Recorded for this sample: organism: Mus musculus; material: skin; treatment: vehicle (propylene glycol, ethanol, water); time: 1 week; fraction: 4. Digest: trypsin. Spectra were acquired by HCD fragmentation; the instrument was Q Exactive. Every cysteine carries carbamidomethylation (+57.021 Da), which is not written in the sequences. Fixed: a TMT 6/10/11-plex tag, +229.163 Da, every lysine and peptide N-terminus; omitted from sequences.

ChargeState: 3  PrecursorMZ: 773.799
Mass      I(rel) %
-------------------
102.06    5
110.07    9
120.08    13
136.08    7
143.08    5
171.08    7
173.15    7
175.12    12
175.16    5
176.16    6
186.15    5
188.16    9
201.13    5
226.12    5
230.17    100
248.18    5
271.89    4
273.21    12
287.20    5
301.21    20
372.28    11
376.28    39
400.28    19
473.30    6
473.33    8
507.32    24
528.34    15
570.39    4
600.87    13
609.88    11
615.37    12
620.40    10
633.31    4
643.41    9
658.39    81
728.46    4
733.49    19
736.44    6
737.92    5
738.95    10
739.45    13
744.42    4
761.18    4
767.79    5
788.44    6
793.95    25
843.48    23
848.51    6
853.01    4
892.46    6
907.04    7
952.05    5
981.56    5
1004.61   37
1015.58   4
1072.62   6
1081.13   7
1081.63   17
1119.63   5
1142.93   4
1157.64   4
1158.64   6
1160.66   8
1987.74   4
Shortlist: {"AVQSLDKN[Deamidated]GVDLLMK": "99%"}
Modifications: deamidation on N8; Elemental formula: C94[13C]12H182N21[15N]3O30S; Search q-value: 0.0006; Source protein: Actin-related protein 2/3 complex subunit 5 (Arpc5, Q9CPW4); Residues: 94-108; Observed mass: 2318.375 Da; Stretches of unproven order: G9-V10
Matched peaks:
SL internal	201.13
cleaved tag	230.17
a1	273.21
b1	301.21
a2	372.28
y1	376.28
b2	400.28
DK internal	473.30
y2	507.32
b3	528.34
b7²⁺	600.87
b4	615.37
y3	620.40
b8²⁺	658.39
b5	728.46
y4	733.49
b10²⁺	736.44
y9²⁺	738.95
y9²⁺ 13C	739.45
prec-H2O³⁺	767.79
b11²⁺	793.95
b6	843.48
y11²⁺	853.01
b13²⁺	907.04
y13-NH3²⁺	952.05
y7	1004.61
y8	1119.63